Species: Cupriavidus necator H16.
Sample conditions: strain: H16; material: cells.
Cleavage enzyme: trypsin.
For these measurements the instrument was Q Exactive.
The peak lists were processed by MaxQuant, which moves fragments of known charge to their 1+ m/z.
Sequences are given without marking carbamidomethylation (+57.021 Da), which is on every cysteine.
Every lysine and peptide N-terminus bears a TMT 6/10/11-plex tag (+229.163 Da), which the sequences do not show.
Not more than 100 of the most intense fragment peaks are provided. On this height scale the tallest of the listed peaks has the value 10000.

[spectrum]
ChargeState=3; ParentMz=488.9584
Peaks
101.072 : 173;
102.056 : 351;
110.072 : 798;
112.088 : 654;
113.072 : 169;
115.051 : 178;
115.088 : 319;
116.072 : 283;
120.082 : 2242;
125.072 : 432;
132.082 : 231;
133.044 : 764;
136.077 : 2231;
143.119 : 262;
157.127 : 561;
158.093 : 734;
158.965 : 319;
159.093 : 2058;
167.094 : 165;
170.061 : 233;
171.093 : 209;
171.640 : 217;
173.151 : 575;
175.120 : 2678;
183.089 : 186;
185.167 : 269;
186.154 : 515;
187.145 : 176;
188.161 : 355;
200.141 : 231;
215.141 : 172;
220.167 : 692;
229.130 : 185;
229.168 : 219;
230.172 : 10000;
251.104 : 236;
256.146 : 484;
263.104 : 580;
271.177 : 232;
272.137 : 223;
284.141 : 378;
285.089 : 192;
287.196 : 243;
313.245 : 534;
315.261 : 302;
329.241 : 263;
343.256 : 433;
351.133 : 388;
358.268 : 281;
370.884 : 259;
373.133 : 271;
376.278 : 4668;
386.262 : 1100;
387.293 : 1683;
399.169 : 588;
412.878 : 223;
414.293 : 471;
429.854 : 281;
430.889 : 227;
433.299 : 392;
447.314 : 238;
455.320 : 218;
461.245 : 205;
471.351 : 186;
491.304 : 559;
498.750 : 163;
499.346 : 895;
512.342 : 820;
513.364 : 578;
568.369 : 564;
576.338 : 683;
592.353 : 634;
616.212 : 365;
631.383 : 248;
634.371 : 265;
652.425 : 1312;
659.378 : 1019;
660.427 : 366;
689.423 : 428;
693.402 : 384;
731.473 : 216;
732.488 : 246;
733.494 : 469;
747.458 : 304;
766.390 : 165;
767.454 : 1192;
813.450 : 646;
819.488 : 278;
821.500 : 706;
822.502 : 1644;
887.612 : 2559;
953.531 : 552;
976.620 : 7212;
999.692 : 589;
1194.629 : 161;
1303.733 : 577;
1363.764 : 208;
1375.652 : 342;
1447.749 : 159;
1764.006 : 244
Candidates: {"GVLCITTDK": "90%"}
Precursor error: +7.5 ppm; Bonds covered: 8 of 8; Protein match: CDP-glucose 4,6-dehydratase (rfbG, Q0K7P9); Location: 130-138; Precursor neutral mass: 1463.853 Da; Order not fixed by the main ion series: none
Peak assignments:
133.044,imm(C(cam))
230.172,intact tag
287.196,b1
358.268,a2
376.278,y1
386.262,b2
471.351,a3
491.304,y2
499.346,b3
592.353,y3
631.383,a4
659.378,b4
693.402,y4